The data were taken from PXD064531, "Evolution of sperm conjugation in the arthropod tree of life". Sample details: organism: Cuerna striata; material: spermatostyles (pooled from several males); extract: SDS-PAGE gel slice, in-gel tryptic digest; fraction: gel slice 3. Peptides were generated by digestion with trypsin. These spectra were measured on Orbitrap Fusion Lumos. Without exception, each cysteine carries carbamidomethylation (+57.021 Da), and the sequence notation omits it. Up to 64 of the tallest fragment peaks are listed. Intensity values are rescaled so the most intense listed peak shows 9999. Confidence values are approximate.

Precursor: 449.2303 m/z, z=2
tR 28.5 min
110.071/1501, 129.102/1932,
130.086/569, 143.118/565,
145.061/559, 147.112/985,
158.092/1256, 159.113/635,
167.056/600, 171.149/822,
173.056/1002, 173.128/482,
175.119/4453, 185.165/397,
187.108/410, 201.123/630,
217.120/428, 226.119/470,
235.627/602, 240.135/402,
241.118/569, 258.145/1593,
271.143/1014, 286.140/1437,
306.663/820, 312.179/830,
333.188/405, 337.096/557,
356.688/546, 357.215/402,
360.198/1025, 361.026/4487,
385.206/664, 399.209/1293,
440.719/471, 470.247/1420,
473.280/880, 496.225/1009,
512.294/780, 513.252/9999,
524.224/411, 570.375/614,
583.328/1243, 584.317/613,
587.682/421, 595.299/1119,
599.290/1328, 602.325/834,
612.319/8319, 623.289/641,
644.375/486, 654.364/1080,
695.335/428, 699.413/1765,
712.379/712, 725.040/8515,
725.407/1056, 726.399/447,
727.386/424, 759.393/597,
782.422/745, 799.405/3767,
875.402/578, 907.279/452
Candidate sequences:
- N(+0.98)GLVNSHR (99%)
Formula: C36H60N14O13
Precursor error: -0.4 ppm
Explained intensity: 45%
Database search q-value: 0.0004
Protein: Ubiquinone biosynthesis O-methyltransferase, mitochondrial (coq3, A0A1B6FXD2)
Protein positions: 96-103
Neutral mass: 896.446 Da
Annotation:
m/z 175.119: y1
m/z 312.179: y2
m/z 399.209: y3
m/z 513.252: y4
m/z 612.319: y5
m/z 306.663: y5²⁺
m/z 725.407: y6
m/z 782.422: y7
m/z 173.056: b2
m/z 286.140: b3
m/z 385.206: b4
m/z 158.092: y1-NH3
m/z 496.225: y4-NH3
m/z 595.299: y5-NH3
m/z 145.061: a2
m/z 258.145: a3
m/z 357.215: a4
m/z 440.719: prec-NH3²⁺
m/z 110.071: immonium H